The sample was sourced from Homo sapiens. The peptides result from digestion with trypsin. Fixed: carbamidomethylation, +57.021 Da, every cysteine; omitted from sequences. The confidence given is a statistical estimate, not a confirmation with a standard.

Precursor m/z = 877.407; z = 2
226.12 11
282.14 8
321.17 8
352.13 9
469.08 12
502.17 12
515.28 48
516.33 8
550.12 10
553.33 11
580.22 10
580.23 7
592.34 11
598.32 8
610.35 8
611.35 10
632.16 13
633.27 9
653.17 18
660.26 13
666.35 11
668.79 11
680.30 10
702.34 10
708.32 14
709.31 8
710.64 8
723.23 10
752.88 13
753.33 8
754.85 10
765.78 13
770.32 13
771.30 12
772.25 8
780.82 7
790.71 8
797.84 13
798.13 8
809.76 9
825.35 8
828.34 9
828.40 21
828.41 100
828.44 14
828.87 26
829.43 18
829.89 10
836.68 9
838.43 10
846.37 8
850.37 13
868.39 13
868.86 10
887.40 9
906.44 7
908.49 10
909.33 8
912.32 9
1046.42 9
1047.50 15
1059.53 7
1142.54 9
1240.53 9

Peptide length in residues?
Its length is 16 residues.

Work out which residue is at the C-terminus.
K = lysine.

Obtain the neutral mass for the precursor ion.
Take the m/z, subtract 1.00728, multiply what remains by 2, and you get 1752.799 Da.

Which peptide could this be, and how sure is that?
- LAS[Phospho]PMKPVPGT[Phospho]PPSSK - firm

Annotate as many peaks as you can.
321.17  y3+
352.13  b3+
515.28  y5+
580.22  b5+
598.32  y6-H3PO4+
610.35  b6-H3PO4+
668.79  b12++
708.32  b6+
753.33  y7+
828.41  parent-H3PO4++
850.37  y8+
868.39  parent-H2O++
887.40  b8-NH3+

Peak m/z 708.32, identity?
The peak at m/z 708.32 is b6+: the first 6 residues (LASPMK), charge 1+.

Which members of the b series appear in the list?
b3, b5, b6 and b12.

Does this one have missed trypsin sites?
Zero.